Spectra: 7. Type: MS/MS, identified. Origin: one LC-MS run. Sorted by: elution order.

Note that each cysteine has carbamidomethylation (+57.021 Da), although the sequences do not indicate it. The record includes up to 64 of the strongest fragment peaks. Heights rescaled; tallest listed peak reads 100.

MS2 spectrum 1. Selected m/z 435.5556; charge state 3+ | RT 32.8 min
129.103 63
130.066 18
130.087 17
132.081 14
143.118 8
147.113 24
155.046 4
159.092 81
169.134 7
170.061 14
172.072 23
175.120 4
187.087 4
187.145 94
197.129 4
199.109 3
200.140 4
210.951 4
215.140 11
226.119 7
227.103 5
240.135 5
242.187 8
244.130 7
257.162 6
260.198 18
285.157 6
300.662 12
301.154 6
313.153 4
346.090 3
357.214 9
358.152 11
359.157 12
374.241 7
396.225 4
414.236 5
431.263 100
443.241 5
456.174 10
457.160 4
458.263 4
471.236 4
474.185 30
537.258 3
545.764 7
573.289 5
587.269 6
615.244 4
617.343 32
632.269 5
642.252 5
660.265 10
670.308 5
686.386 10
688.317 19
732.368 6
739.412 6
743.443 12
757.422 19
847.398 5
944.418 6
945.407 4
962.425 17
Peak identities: 147.113 [y1+]; 260.198 [y2+]; 374.241 [y3+]; 431.263 [y4+]; 617.343 [y5+]; 732.368 [y6+]; 847.398 [y7+]; 962.425 [y8+]; 545.764 [y9++]; 215.140 [b2+]; 458.263 [b4+]; 573.289 [b5+]; 688.317 [b6+]; 129.103 [y1-H2O+]; 130.087 [y1-NH3+]; 242.187 [y2-H2O+]; 357.214 [y3-NH3+]; 414.236 [y4-NH3+]; 300.662 [y5-NH3++]; 944.418 [y8-H2O+]; 197.129 [b2-H2O+]; 670.308 [b6-H2O+]; 187.145 [a2+]; 172.072 [int(GN)]; 244.130 [int(KD)]; 285.157 [int(GNI)]; 346.090 [int(DDD)]; 358.152 [int(WGN)]; 359.157 [int(KDD)]; 471.236 [int(WGNI)]; 474.185 [int(KDDD)]; 159.092 [W immonium]
Ranked matches:
  TLKDDDWGNIK	high
Bonds covered: 9 of 10; Taxon: Homo sapiens

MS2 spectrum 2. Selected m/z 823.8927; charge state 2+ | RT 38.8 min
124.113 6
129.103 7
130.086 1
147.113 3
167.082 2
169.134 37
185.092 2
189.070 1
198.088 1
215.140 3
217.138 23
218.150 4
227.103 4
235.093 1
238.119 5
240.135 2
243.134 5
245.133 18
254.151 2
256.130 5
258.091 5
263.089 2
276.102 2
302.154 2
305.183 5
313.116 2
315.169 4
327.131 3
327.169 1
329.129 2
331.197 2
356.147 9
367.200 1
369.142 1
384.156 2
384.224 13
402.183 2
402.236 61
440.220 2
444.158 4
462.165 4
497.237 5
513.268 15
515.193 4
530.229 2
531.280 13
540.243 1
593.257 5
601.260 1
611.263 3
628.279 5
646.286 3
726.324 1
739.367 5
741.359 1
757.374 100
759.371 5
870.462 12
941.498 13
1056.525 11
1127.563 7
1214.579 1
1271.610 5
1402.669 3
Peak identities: 147.113 [y1+]; 218.150 [y2+]; 305.183 [y3+]; 402.236 [y4+]; 531.280 [y5+]; 757.374 [y7+]; 870.462 [y8+]; 941.498 [y9+]; 1056.525 [y10+]; 1127.563 [y11+]; 1271.610 [y13+]; 1402.669 [y14+]; 245.133 [b2+]; 129.103 [y1-H2O+]; 130.086 [y1-NH3+]; 384.224 [y4-H2O+]; 513.268 [y5-H2O+]; 739.367 [y7-H2O+]; 217.138 [a2+]; 167.082 [int(PS-H2O)]; 185.092 [int(PS)]; 189.070 [int(MG)]; 227.103 [int(PE)]; 235.093 [int(MM-CO)]; 238.119 [int(PSA-H2O)]; 256.130 [int(PSA)]; 258.091 [int(MGS-H2O)]; 263.089 [int(MM)]; 276.102 [int(MGS)]; 356.147 [int(PEE)]
Ranked matches:
  LMMGSADALPEEPSAK	high
Bonds covered: 12 of 15; Taxon: Homo sapiens

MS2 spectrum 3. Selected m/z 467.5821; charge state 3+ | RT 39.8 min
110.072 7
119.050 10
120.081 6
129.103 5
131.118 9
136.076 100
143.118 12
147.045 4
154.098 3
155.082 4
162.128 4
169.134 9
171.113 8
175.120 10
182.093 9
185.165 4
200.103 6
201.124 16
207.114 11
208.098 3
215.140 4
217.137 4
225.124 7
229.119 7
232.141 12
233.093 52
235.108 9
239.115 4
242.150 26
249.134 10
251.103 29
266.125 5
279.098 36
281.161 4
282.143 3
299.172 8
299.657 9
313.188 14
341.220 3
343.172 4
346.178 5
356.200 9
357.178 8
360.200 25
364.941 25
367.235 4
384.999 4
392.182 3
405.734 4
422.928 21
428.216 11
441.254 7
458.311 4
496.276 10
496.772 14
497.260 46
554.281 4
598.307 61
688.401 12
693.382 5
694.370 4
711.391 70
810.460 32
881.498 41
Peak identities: 175.120 [y1+]; 232.141 [y2+]; 360.200 [y3+]; 497.260 [y4+]; 249.134 [y4++]; 598.307 [y5+]; 299.657 [y5++]; 711.391 [y6+]; 356.200 [y6++]; 810.460 [y7+]; 405.734 [y7++]; 881.498 [y8+]; 441.254 [y8++]; 279.098 [b2+]; 392.182 [b3+]; 343.172 [y3-NH3+]; 693.382 [y6-H2O+]; 694.370 [y6-NH3+]; 496.276 [y9-H2O++]; 496.772 [y9-NH3++]; 251.103 [a2+]; 143.118 [int(AV-CO)]; 171.113 [int(AV)]; 200.103 [int(QA)]; 201.124 [int(DL-CO)]; 215.140 [int(LT)]; 229.119 [int(DL)]; 239.115 [int(TH)]; 242.150 [int(LQ)]; 266.125 [int(HQ)]; 299.172 [int(QAV)]; 313.188 [int(LQA)]; 357.178 [int(DLQ)]; 428.216 [int(DLQA)]; 110.072 [H immonium]; 136.076 [Y immonium]
Ranked matches:
  YDLQAVLTHQGR	high
Bonds covered: 10 of 11; Taxon: Homo sapiens

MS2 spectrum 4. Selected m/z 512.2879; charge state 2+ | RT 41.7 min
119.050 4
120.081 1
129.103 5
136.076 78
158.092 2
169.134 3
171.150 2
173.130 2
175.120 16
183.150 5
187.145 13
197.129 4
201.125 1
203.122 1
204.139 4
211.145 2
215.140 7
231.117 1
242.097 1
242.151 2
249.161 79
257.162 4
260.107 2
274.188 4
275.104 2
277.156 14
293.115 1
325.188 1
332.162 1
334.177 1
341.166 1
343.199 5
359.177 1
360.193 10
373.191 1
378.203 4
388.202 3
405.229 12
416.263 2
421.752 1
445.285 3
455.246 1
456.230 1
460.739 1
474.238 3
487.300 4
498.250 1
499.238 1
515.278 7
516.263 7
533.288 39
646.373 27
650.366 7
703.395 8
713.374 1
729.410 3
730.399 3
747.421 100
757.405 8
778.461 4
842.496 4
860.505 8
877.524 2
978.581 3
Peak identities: 175.120 [y1+]; 274.188 [y2+]; 405.229 [y3+]; 533.288 [y4+]; 646.373 [y5+]; 747.421 [y6+]; 860.505 [y7+]; 277.156 [b2+]; 378.203 [b3+]; 158.092 [y1-NH3+]; 257.162 [y2-NH3+]; 388.202 [y3-NH3+]; 515.278 [y4-H2O+]; 516.263 [y4-NH3+]; 729.410 [y6-H2O+]; 730.399 [y6-NH3+]; 842.496 [y7-H2O+]; 421.752 [y7-H2O++]; 360.193 [b3-H2O+]; 249.161 [a2+]; 187.145 [int(LT-CO)]; 197.129 [int(LT-H2O)]; 203.122 [int(MV-CO)]; 215.140 [int(LT)]; 231.117 [int(MV)]; 242.151 [int(IQ)]; 260.107 [int(QM)]; 325.188 [int(TIQ-H2O)]; 343.199 [int(TIQ)]; 359.177 [int(QMV)]; 373.191 [int(IQM)]; 474.238 [int(TIQM)]; 136.076 [Y immonium]
Ranked matches:
  YLTIQMVR	high
Bonds covered: 7 of 7; Taxon: Homo sapiens

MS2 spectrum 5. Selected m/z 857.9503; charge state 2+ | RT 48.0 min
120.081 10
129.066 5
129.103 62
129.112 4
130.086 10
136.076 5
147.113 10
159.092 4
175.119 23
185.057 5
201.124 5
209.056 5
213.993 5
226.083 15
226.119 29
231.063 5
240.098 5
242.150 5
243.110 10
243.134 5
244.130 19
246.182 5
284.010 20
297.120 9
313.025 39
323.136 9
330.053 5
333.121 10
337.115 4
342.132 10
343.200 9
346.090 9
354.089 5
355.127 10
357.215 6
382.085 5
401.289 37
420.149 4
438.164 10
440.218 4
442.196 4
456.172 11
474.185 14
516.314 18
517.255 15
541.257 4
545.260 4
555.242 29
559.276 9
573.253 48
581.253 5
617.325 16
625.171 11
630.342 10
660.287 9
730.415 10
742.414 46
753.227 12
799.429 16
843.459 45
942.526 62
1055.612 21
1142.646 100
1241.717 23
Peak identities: 175.119 [y1+]; 401.289 [y3+]; 516.314 [y4+]; 742.414 [y6+]; 843.459 [y7+]; 942.526 [y8+]; 1055.612 [y9+]; 1142.646 [y10+]; 1241.717 [y11+]; 231.063 [b2+]; 346.090 [b3+]; 474.185 [b4+]; 573.253 [b5+]; 660.287 [b6+]; 456.172 [b4-H2O+]; 555.242 [b5-H2O+]; 545.260 [a5+]; 201.124 [int(SI)]; 244.130 [int(DK)]; 342.132 [int(PED)]; 343.200 [int(DKV)]
Ranked matches:
  DDDKVSIVTPEDILR	high
Bonds covered: 11 of 14; Taxon: Homo sapiens

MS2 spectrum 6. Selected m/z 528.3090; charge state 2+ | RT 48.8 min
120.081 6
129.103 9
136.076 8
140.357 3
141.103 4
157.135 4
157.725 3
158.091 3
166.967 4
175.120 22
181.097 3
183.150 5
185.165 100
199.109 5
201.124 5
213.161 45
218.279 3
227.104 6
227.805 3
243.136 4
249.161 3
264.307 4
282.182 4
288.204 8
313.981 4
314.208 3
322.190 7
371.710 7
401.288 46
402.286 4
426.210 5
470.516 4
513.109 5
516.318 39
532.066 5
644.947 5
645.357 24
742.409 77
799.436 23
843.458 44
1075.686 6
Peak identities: 175.120 [y1+]; 288.204 [y2+]; 401.288 [y3+]; 516.318 [y4+]; 645.357 [y5+]; 742.409 [y6+]; 371.710 [y6++]; 843.458 [y7+]; 213.161 [b2+]; 314.208 [b3+]; 158.091 [y1-NH3+]; 185.165 [a2+]; 181.097 [int(TP-H2O)]; 199.109 [int(TP)]; 201.124 [int(VT)]; 227.104 [int(PE)]
Ranked matches:
  IVTPEDILR	high
Bonds covered: 7 of 8; Taxon: Homo sapiens

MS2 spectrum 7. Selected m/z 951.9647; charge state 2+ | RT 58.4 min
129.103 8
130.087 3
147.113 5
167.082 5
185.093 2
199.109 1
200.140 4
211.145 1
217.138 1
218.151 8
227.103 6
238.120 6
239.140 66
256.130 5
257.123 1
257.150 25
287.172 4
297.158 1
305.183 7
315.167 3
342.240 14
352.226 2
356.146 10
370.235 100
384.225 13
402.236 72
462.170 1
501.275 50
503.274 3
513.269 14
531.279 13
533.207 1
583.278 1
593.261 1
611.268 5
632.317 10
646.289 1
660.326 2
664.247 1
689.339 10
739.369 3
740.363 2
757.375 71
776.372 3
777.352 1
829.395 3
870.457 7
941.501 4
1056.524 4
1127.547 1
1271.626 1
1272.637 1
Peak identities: 147.113 [y1+]; 218.151 [y2+]; 305.183 [y3+]; 402.236 [y4+]; 531.279 [y5+]; 660.326 [y6+]; 757.375 [y7+]; 870.457 [y8+]; 941.501 [y9+]; 1056.524 [y10+]; 1271.626 [y13+]; 257.150 [b2+]; 370.235 [b3+]; 501.275 [b4+]; 632.317 [b5+]; 689.339 [b6+]; 776.372 [b7+]; 129.103 [y1-H2O+]; 130.087 [y1-NH3+]; 200.140 [y2-H2O+]; 287.172 [y3-H2O+]; 384.225 [y4-H2O+]; 513.269 [y5-H2O+]; 739.369 [y7-H2O+]; 239.140 [b2-H2O+]; 352.226 [b3-H2O+]; 829.395 [b8-H2O+]; 342.240 [a3+]; 167.082 [int(PS-H2O)]; 185.093 [int(PS)]; 199.109 [int(PE-CO)]; 211.145 [int(LP)]; 227.103 [int(PE)]; 238.120 [int(PSA-H2O)]; 256.130 [int(PSA)]; 356.146 [int(PEE)]; 611.268 [int(PEEPSA)]; 1272.637 [y13+ M+1]
Ranked matches:
  [Acetyl]-TLLMMGSADALPEEPSAK	high
Bonds covered: 16 of 17; Taxon: Homo sapiens

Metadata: This one is from Homo sapiens. The experiment used HCD for fragmentation.